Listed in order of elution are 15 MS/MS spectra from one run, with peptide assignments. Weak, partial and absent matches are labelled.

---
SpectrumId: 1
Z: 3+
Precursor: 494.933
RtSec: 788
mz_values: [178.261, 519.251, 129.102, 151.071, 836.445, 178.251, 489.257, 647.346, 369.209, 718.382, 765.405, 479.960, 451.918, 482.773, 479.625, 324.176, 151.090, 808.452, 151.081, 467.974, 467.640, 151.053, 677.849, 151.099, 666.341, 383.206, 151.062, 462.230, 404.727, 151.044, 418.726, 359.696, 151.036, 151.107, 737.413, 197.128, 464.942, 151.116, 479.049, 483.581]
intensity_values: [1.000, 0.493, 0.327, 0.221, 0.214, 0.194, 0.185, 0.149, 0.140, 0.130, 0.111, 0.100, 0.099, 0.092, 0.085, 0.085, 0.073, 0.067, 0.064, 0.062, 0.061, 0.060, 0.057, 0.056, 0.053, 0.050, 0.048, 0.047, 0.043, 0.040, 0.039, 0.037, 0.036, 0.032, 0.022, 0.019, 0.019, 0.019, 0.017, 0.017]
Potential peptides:
- KSRMYVAKGSARE - 0.99
PTMs: none | Chemical formula: C62H107N21O19S | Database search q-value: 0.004 | Organism: Homo sapiens
Fragment matches:
519.251: y5
836.445: b7
489.257: p-NH3+++
647.346: y6
718.382: y7
765.405: b6
482.773: b8++
324.176: y6++
808.452: a7
677.849: y12++
666.341: b5
383.206: b6++
462.230: y4
418.726: b7++
359.696: y7++
737.413: a6

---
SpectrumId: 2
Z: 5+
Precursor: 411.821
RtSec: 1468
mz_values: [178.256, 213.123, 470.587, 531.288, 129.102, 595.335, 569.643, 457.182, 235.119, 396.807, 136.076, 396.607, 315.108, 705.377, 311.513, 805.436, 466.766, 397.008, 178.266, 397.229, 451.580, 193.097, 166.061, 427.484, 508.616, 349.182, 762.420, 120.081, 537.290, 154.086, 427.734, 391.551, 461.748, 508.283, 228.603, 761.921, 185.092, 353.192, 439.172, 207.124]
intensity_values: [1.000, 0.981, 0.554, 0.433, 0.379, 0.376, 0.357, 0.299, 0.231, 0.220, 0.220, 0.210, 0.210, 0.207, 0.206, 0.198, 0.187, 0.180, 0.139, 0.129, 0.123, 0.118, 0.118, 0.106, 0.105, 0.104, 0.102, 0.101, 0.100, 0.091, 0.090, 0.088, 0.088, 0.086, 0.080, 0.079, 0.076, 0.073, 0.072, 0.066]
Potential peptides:
- NPHPSLGYKEIRKGESRS - 0.90
PTMs: none | Chemical formula: C88H143N29O28 | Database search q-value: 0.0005 | Organism: Homo sapiens
Fragment matches:
470.587: y12+++
531.288: y9++
595.335: y10++
136.076: Y immonium
705.377: y12++
311.513: y8+++
805.436: y14++
466.766: y8++
397.229: y10+++
451.580: y11+++
508.616: y13+++ isotope
349.182: y3
762.420: y13++ isotope
537.290: y14+++
508.283: y13+++
761.921: y13++

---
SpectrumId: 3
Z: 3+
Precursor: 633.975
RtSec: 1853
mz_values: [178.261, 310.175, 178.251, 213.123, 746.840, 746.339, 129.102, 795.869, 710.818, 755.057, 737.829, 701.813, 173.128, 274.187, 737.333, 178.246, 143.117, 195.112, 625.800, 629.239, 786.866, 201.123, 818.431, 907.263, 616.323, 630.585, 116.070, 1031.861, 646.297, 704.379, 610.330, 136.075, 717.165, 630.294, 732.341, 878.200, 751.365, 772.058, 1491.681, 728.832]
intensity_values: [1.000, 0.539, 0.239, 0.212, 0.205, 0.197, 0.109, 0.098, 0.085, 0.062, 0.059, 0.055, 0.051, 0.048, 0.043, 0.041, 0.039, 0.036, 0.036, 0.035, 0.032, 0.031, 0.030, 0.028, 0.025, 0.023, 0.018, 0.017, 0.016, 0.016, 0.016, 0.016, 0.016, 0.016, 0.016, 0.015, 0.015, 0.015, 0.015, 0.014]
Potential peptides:
- SPTKNHYTSSTSEAVPPP - 0.90
PTMs: none | Chemical formula: C82H126N22O30 | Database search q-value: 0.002 | Organism: Homo sapiens
Fragment matches:
310.175: y3
213.123: y2
746.840: b14++ isotope
746.339: b14++
795.869: b15++
710.818: b13++
737.829: b14-NH3++
701.813: b13-H2O++
737.333: b14-H2O++
195.112: y2-H2O
786.866: b15-H2O++
116.070: y1
646.297: b12++
136.075: Y immonium

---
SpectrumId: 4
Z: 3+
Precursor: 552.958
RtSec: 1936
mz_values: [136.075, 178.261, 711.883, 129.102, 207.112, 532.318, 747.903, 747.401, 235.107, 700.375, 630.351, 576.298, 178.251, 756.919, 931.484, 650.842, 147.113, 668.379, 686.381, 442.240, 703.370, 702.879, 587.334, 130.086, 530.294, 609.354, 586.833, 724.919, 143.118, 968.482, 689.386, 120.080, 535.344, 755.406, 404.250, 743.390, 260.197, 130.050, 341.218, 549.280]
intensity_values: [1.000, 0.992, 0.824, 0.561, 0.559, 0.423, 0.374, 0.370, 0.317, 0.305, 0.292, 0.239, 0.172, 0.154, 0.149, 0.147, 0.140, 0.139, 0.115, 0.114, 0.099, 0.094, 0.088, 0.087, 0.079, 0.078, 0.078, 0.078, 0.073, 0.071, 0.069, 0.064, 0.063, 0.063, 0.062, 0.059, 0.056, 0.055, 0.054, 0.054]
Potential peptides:
- YAYSLKNQIGDKEK - 0.99
PTMs: none | Chemical formula: C74H117N19O24 | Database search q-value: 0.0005 | Organism: Homo sapiens
Fragment matches:
136.075: Y immonium
711.883: y12++
129.102: y1-H2O
207.112: a2
747.903: y13++ isotope
747.401: y13++
235.107: b2
630.351: y11++
576.298: y5
931.484: y8
147.113: y1
703.370: y12-NH3++
702.879: y12-H2O++
587.334: y10++ isotope
130.086: y1-NH3
530.294: y9++
586.833: y10++
968.482: b8
689.386: y6
404.250: y3

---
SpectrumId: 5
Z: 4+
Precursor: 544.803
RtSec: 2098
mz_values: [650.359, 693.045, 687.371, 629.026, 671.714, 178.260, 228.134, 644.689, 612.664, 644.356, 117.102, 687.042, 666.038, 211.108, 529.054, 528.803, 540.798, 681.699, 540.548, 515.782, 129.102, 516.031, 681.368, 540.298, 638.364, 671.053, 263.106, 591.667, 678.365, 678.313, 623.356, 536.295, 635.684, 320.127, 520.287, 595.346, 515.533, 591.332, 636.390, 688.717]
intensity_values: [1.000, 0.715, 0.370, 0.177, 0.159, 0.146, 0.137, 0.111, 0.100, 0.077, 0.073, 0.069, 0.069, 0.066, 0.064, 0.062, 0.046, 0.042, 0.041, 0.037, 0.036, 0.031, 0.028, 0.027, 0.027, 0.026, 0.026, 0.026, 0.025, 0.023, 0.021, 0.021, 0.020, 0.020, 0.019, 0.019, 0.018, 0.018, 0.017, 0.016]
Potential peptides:
- VQLTGYRVRVTPKEKTGPM[+15.9949] - 0.90
PTMs: oxidation on M19 | Chemical formula: C95H162N28O28S | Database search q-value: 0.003 | Organism: Homo sapiens
Fragment matches:
650.359: y17+++
693.045: y18+++
228.134: b2
612.664: y16+++
211.108: b2-NH3
528.803: b9-NH3++
540.798: p-NH3++++ isotope
540.548: p-NH3++++
540.298: p-H2O++++
671.053: b18+++
263.106: y2
678.313: y6
320.127: y3

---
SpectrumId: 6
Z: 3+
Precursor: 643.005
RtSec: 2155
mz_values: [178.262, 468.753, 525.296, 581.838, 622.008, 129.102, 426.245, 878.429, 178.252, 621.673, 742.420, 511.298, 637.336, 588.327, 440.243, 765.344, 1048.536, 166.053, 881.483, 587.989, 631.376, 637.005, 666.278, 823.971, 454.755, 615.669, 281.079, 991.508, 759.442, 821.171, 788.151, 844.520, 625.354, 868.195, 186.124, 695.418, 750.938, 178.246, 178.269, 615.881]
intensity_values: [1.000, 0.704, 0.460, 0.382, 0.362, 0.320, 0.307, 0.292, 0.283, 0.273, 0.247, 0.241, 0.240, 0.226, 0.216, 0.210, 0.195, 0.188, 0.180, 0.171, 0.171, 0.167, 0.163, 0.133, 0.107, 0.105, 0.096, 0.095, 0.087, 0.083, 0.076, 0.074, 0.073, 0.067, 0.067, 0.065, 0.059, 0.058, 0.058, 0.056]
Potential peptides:
- GGIVRTGTHGLLVKQEDM[+15.9949] - 0.99
PTMs: oxidation on M18 | Chemical formula: C81H139N25O27S | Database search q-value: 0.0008 | Organism: Homo sapiens
Fragment matches:
468.753: b10++
525.296: b11++
581.838: b12++
622.008: p-CH4SO+++ isotope
878.429: y7
621.673: p-CH4SO+++
742.420: b8
637.336: p-NH3+++
440.243: b9++
765.344: y6
1048.536: y9
166.053: y1
881.483: b17++
631.376: b13++
637.005: p-H2O+++
666.278: y5
823.971: b16++
281.079: y2
991.508: y8
759.442: b15++
695.418: b14++
750.938: b15-NH3++

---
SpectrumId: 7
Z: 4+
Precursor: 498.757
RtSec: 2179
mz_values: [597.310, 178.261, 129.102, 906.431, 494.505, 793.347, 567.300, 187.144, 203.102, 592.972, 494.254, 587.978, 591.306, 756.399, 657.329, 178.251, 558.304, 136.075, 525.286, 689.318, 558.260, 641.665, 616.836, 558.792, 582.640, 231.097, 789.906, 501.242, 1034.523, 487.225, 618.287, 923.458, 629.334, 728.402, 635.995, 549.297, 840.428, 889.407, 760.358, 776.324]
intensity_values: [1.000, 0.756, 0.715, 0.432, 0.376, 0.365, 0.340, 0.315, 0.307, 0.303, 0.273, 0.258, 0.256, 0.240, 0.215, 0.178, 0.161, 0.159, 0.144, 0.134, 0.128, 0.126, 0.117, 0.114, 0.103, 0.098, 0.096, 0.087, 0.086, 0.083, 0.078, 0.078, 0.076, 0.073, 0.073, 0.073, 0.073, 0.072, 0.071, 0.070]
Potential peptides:
- QRESYELKVVAADRGSPS - 0.99
PTMs: none | Chemical formula: C84H138N26O30 | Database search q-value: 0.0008 | Organism: Homo sapiens
Fragment matches:
597.310: b16+++
906.431: b7
494.505: p-NH3++++
793.347: b6
567.300: b9++
203.102: y2
494.254: p-H2O++++
136.075: Y immonium
689.318: y7
616.836: b10++
558.792: b9-NH3++
789.906: y15++
501.242: b4
1034.523: b8
618.287: y6
549.297: b14+++
889.407: b7-NH3
760.358: y8
776.324: b6-NH3

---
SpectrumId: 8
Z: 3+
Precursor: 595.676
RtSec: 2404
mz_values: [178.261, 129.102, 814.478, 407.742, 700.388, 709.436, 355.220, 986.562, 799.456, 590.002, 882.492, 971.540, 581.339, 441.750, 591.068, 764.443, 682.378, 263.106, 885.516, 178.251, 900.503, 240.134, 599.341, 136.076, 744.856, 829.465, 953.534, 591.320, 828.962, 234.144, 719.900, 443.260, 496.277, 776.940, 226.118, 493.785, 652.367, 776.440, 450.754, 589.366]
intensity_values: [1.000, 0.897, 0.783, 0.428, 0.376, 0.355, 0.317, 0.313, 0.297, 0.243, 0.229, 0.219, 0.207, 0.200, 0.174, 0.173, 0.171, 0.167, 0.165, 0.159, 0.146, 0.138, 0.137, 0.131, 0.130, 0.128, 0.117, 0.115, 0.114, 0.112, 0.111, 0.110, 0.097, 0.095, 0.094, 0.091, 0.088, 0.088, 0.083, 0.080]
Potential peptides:
- KELLDTVTAPQKNLKS - 0.99
PTMs: none | Chemical formula: C78H137N21O26 | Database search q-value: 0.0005 | Organism: Homo sapiens
Fragment matches:
814.478: y7
407.742: y7++
700.388: b6
709.436: int PQKNLK
986.562: y9
799.456: b7
590.002: p-NH3+++
882.492: b8-H2O
971.540: b9
581.339: int PQKNL
441.750: b8-H2O++
764.443: y14++
682.378: b6-H2O
885.516: y8
900.503: b8
240.134: b2-H2O
599.341: b5
829.465: y15++ isotope
953.534: b9-H2O
828.962: y15++
234.144: y2
719.900: b13++
443.260: y8++
776.940: b14++ isotope
226.118: int PQ
493.785: y9++
776.440: b14++
450.754: b8++
589.366: y5

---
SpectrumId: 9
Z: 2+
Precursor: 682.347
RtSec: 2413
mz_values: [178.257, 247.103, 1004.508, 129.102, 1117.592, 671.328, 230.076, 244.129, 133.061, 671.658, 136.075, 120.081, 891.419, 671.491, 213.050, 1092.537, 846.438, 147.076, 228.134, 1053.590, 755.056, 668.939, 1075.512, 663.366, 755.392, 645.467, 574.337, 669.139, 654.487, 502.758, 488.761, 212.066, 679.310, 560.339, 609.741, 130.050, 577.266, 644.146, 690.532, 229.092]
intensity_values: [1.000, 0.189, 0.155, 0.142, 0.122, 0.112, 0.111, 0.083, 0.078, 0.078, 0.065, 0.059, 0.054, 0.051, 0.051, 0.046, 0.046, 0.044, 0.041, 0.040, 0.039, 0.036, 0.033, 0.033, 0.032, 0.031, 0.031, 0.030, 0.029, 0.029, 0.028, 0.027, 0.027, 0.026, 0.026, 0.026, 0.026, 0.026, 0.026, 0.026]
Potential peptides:
- TGIGM[+15.9949]TKADLINN - 0.99
PTMs: oxidation on M5 | Chemical formula: C56H98N16O21S | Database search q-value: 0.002
Fragment matches:
247.103: y2
1004.508: b10
1117.592: b11
230.076: y2-NH3
133.061: y1
891.419: b9
1092.537: y10
228.134: int GIG
1053.590: b11-CH4SO
1075.512: y10-NH3
502.758: b10++
577.266: b6
229.092: y2-H2O

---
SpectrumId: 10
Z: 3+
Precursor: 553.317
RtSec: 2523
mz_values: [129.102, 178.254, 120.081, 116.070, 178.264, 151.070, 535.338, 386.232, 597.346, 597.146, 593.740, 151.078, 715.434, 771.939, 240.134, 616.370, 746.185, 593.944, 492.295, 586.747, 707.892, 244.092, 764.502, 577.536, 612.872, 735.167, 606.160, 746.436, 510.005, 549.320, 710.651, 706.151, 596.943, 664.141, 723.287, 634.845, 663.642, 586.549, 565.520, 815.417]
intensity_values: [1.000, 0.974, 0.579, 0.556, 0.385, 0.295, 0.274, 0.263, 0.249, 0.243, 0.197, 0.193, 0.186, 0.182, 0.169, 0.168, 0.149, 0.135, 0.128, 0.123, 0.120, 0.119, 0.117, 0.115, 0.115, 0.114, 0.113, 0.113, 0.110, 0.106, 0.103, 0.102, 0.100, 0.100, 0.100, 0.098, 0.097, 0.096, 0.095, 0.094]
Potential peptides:
- SSSKLLVKAEELEKP - 0.90
PTMs: none | Chemical formula: C73H128N18O25 | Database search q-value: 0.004 | Organism: Homo sapiens
Fragment matches:
116.070: y1
715.434: b7
771.939: b14++
616.370: b6
707.892: b13++
244.092: b3-H2O
815.417: y7

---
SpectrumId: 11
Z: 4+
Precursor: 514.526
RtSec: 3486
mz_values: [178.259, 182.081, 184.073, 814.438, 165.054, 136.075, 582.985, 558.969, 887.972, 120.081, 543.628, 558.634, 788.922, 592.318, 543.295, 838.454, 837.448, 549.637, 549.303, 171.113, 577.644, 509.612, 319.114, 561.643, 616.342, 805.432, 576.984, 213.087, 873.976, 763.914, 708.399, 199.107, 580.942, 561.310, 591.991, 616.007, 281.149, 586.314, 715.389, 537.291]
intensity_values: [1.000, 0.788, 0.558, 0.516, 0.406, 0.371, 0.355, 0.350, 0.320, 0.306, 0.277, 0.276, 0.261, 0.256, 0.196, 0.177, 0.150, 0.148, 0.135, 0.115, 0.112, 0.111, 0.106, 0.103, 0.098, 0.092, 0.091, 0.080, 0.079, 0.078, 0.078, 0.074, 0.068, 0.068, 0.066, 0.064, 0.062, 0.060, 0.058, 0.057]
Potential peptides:
- TPGAGRFVPRKTFPDFVY - 0.90
PTMs: none | Chemical formula: C98H143N25O24 | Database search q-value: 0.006 | Organism: Homo sapiens
Fragment matches:
182.081: y1
814.438: b15++
136.075: Y immonium
887.972: b16++
120.081: F immonium
543.628: b15+++ isotope
592.318: b16+++
543.295: b15+++
171.113: a2
805.432: b15-H2O++
576.984: y14+++
708.399: b13++
199.107: b2
281.149: y2

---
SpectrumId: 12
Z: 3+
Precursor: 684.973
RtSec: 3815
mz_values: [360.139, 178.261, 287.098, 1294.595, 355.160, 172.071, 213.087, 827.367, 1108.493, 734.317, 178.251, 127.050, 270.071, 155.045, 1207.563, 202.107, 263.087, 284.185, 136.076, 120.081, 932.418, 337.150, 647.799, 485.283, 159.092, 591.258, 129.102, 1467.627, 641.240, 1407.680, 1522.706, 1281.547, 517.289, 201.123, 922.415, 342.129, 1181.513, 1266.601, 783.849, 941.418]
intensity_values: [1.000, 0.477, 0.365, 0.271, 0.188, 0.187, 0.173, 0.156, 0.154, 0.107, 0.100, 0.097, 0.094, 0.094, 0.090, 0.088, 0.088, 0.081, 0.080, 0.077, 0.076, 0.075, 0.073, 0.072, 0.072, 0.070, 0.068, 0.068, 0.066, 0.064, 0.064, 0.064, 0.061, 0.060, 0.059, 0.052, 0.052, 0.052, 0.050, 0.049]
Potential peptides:
- GNDLSVWDYAHQHGIPDE - 0.99
PTMs: none | Chemical formula: C90H125N25O31 | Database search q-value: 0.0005 | Organism: Homo sapiens
Fragment matches:
360.139: y3
287.098: b3
172.071: b2
213.087: int PD
827.367: y14++
734.317: y12++
270.071: b3-NH3
155.045: b2-NH3
263.087: y2
136.076: Y immonium
932.418: y8
159.092: W immonium
1467.627: y12
1281.547: y11
201.123: int LS
342.129: y3-H2O
783.849: y13++
941.418: y16++

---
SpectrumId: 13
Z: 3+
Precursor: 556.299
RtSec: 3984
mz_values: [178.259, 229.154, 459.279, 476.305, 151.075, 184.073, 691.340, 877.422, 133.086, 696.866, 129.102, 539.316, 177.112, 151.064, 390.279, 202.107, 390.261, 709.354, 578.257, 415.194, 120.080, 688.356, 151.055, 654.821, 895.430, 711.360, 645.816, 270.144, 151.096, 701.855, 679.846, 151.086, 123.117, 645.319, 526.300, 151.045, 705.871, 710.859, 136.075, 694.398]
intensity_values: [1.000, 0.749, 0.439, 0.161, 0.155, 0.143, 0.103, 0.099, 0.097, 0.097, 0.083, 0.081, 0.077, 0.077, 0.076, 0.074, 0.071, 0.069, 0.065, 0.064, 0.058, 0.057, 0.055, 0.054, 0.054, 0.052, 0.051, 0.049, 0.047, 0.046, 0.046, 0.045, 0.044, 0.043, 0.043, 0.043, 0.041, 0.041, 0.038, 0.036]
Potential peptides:
- EDTIHIWKTNSLPL - 0.60
Fragment matches:
229.154: y2
691.340: b6-H2O
877.422: b7-H2O
709.354: b6
578.257: b5-H2O
654.821: b11-NH3++
895.430: b7
711.360: b12-NH3++
710.859: b12-H2O++

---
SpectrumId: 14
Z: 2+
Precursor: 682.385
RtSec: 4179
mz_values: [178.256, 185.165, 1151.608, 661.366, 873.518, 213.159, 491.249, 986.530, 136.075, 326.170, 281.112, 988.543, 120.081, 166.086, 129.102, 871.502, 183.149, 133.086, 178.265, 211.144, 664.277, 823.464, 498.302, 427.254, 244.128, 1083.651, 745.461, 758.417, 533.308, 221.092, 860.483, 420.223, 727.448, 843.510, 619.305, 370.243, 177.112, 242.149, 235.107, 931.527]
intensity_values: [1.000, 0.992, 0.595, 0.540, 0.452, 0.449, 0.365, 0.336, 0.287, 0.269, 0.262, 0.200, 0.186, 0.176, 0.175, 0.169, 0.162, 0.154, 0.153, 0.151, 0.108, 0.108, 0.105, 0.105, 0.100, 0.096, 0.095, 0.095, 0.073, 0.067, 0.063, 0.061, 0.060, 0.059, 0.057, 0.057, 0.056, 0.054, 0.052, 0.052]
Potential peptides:
- LVYGAKLQPLDF - 0.99
PTMs: none | Chemical formula: C66H102N14O17 | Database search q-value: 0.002 | Organism: Homo sapiens
Fragment matches:
185.165: a2
1151.608: y10
873.518: b8
213.159: b2
491.249: y4
136.075: Y immonium
326.170: int PLD
281.112: y2
988.543: y9
120.081: F immonium
166.086: y1
183.149: int PL-CO
211.144: int PL
1083.651: b10
745.461: b7
221.092: int YG
860.483: y7
420.223: int YGAK
727.448: b7-H2O
619.305: y5
370.243: int KLQ
242.149: int LQ
931.527: y8

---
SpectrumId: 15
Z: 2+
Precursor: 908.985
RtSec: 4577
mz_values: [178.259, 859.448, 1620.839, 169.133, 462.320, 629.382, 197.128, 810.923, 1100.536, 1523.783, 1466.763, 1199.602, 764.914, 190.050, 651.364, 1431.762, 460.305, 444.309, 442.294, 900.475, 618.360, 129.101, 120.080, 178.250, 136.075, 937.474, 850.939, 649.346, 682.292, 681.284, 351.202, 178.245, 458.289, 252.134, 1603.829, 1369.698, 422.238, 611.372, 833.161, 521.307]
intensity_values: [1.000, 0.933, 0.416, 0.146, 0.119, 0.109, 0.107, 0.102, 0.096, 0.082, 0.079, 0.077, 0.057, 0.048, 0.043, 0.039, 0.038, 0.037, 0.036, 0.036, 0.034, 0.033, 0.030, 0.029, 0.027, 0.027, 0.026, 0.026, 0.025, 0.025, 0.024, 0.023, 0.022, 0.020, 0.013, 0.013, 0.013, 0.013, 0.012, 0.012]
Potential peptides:
- VPPGPGLVYVTRYLDNG - 0.99
PTMs: none | Chemical formula: C84H129N21O24 | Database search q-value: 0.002 | Organism: Homo sapiens
Fragment matches:
859.448: y16++
1620.839: y15
169.133: a2
197.128: b2
810.923: y15++
1100.536: y9
1523.783: y14
1466.763: y13
1199.602: y10
900.475: p-NH3++
618.360: b7
136.075: Y immonium
937.474: y8
850.939: y16-NH3++
351.202: b4
252.134: int PPG
1369.698: y12
422.238: int PGPGL
521.307: int PGPGLV

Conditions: Taxonomy: Homo sapiens. The sample: material: brain tumor tissue; clinical group: medulloblastoma; extract: HLA class II immunoprecipitation (Tü39 and L243). The analysis was done without digesting the sample with a protease. Spectra were acquired by HCD fragmentation; the instrument was Orbitrap Fusion Lumos.